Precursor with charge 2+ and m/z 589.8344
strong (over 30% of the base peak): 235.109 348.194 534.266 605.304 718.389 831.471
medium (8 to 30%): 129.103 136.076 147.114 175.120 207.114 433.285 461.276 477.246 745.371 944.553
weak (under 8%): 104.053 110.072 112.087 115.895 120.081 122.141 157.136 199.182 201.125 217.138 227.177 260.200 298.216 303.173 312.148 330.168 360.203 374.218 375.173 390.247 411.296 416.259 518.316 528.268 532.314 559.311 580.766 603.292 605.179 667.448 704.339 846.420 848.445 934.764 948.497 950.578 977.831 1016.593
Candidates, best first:
1. YALILAGGSGTR (very strong)
PTMs: none
Calculated monoisotopic mass: 1177.6455 Da
Matched intensity: 74%
Cleavages seen: 7 of 11
Protein: mannose-1-phosphate guanylyltransferase (C3Y92_08215, A0A4P6HK04)
Location: 14-25
Residues whose order the peaks leave open: Y1-A2, G8-T11
Peak assignments: 718.389 is y8, 605.304 is y7, 534.266 is y6, 235.109 is b2, 348.194 is b3, 831.471 is y9, 136.076 is Imm-Y, 944.553 is y10, 207.114 is a2, 461.276 is b4, 175.120 is y1, 477.246 is y5, 433.285 is a4, 199.182 is internal LI-CO, 227.177 is internal LI, 298.216 is internal ALI, 411.296 is internal ALIL, 112.087 is Imm-R-NH3

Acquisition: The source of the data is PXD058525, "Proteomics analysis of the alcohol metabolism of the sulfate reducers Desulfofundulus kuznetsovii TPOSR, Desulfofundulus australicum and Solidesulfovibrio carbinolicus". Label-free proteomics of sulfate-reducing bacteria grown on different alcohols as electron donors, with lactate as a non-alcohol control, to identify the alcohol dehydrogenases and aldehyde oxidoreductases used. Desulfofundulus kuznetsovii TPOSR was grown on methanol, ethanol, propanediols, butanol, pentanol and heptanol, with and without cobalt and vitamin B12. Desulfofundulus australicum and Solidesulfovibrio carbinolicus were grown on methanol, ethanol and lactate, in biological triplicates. Experimental condition: material: cells; genotype: wild type; treatment: electron donor: ethanol; dose: 20 mM; medium: sulfate basal medium with cobalt and vitamin B12; time: mid-exponential phase. Proteins were digested with trypsin. Data were collected with HCD fragmentation on Orbitrap Exploris 480.